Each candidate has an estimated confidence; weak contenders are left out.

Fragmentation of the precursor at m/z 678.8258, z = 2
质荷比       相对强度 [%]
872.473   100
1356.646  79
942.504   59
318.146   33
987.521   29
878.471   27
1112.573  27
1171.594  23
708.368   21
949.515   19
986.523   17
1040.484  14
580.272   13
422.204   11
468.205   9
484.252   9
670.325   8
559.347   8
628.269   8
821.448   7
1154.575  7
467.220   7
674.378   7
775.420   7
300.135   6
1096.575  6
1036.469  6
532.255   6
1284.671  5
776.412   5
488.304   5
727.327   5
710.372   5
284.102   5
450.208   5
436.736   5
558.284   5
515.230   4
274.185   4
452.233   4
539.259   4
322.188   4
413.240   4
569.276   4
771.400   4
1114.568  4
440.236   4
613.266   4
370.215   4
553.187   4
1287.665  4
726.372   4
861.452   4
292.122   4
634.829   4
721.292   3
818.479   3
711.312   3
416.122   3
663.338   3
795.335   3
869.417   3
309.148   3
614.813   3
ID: EDYAGLKEEFR (prob. 0.99)
Mods: none; Formula: C60H89N15O21; Monoisotopic mass: 1355.6357 Da; Precursor error: +1.0 ppm; Share of listed intensity explained: 28%; Cleavages seen: 7 of 10; Protein match: Glutathione S-transferase omega-1 (GSTO1, P78417); Organism: Homo sapiens; Stretches of unproven order: E1-D2, F10-R11
Peak labels:
y2: 322.188
y4: 580.272
y5: 708.368
y6: 821.448
y7: 878.471
y8: 949.515
y9: 1112.573
y7-NH3: 861.452
precursor: 1356.646

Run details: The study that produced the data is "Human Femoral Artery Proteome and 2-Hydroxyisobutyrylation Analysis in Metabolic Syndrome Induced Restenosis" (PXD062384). The sample material stems from Homo sapiens. Digestion protease: trypsin. Data were collected on timsTOF Pro. Peaks come from MaxQuant's processed lists, in which most multiply charged fragments are given as 1+.